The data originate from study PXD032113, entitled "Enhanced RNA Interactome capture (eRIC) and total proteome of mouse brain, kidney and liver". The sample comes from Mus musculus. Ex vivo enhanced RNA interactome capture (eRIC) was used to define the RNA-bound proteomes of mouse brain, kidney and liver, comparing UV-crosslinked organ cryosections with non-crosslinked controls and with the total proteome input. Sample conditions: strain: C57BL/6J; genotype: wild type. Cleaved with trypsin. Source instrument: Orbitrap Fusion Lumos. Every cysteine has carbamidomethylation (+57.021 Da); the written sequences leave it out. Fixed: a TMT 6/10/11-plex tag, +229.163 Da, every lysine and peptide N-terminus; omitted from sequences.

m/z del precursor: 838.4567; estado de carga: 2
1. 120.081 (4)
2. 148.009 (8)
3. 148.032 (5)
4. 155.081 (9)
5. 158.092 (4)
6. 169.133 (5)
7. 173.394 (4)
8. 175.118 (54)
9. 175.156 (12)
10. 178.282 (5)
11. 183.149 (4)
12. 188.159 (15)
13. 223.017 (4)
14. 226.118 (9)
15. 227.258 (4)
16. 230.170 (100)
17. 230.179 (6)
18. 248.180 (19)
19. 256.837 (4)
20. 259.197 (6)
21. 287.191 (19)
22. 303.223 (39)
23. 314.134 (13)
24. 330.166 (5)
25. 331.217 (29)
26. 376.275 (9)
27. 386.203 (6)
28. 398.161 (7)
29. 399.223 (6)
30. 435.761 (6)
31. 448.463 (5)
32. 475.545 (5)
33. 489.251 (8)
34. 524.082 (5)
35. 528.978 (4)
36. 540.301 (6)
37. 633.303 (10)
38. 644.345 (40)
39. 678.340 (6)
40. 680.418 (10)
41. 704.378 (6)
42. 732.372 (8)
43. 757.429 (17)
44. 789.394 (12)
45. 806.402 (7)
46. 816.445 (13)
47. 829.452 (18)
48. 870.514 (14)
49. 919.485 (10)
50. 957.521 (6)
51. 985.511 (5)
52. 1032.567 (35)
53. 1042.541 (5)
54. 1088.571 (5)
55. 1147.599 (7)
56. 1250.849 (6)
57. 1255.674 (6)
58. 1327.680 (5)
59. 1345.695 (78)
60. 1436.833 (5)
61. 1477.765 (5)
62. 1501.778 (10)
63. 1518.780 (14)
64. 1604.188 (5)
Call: TPTDLLQSSTLDR
Confidence in the match: high
PTMs: only the fixed ones
Chemical formula: C68[13C]4H123N18[15N]O26
Mass error: -0.2 ppm
Bonds covered: 7 of 12
Order taken from the database: P2-T3, S8-D12
Assignments: y1-NH3 = 158.092, y1 = 175.118, tag ion = 230.170, a1 = 303.223, int(PTD) = 314.134, int(TDL) = 330.166, b1 = 331.217, y3-NH3 = 386.203, int(PTDLL) = 540.301, b4 = 644.345, y6 = 678.340, b5 = 757.429, y7 = 806.402, p-H2O²⁺ = 829.452, b6 = 870.514, y8 = 919.485, y9 = 1032.567, y10 = 1147.599, b10-H2O = 1255.674, y12-H2O = 1327.680, y12 = 1345.695